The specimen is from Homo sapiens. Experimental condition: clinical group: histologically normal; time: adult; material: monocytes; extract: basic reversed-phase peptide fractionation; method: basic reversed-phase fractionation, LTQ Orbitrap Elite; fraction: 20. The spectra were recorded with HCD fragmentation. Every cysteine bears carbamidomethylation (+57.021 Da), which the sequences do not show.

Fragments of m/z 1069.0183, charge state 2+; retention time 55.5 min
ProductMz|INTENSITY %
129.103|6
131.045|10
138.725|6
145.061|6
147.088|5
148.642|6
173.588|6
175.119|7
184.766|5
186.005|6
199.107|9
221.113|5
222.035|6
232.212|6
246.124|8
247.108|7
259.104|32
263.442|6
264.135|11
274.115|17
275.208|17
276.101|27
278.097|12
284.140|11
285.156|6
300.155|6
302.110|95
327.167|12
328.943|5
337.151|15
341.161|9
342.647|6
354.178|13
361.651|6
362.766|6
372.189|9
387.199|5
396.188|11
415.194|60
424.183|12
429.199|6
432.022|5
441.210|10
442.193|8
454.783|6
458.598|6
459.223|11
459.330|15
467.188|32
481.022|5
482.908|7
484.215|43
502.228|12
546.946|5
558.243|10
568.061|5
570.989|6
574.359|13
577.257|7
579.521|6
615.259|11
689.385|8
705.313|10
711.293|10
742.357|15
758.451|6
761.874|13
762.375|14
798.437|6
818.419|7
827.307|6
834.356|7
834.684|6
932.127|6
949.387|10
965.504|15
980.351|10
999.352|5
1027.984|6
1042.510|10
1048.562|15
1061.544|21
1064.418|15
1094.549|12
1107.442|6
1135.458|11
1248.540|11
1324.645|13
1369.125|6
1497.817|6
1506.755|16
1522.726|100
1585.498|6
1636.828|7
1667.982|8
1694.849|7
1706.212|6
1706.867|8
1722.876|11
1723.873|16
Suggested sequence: [Carbamyl]-SGNLSLPTTEEFEDDAIKK (prob. 0.99)
Modified residues: carbamylation on the N-terminus
Chemical formula: C91H145N23O36
Precursor error: -0.1 ppm
Cleavages seen: 13 of 18
Protein match: Caspase-1 (CASP1, P29466)
Organism: Homo sapiens
Observed mass: 2136.022 Da
Residues whose order the peaks leave open: G2-N3, P7-T8, T9-E10, A16-I17
Matched peaks: 129.10 (y1-H2O), 131.05 (b1), 274.12 (a3), 275.21 (y2), 285.16 (int GNL), 300.16 (int PTT), 302.11 (b3), 372.19 (int GNLS), 387.20 (a4), 415.19 (b4), 429.20 (int PTTE), 459.33 (y4), 484.22 (b5-H2O), 502.23 (b5), 558.24 (int PTTEE), 574.36 (y5), 689.39 (y6), 705.31 (int PTTEEF), 761.87 (y13^2), 762.38 (y13^2 M+1), 818.42 (y7), 965.50 (y8), 1094.55 (y9), 1324.65 (y11), 1522.73 (y13), 1722.88 (y15), 1723.87 (y15 M+1)